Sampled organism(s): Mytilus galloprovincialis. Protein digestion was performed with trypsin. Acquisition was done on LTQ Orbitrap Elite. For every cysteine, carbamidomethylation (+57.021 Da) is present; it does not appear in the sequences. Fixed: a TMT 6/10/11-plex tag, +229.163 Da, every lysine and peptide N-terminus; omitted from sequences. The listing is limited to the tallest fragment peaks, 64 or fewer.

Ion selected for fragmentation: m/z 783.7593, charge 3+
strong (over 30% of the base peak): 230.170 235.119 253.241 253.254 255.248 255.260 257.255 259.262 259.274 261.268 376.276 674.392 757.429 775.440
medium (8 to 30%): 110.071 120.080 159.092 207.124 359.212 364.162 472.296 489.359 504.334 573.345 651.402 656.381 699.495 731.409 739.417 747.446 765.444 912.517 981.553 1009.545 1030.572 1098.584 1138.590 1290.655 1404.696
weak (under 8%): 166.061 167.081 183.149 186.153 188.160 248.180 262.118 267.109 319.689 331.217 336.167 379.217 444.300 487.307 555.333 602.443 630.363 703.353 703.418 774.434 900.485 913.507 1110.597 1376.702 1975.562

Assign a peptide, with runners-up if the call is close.
EITTTPHELWFNFQK
Certainty: near certain

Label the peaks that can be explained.
775.440 b5, 230.170 whole tag, 757.429 b5-H2O, 674.392 b4, 376.276 y1, 1009.545 b7, 472.296 b2, 656.381 b4-H2O, 747.446 a5, 765.444 y4, 573.345 b3, 1138.590 b8, 651.402 y3, 359.212 b1, 981.553 a7, 504.334 y2, 110.071 Imm-H, 1098.584 y6, 912.517 y5, 159.092 Imm-W, 364.162 int PHE, 120.080 Imm-F, 1110.597 a8, 444.300 a2, 331.217 a1, 555.333 b3-H2O, 487.307 y2-NH3, 336.167 int TPH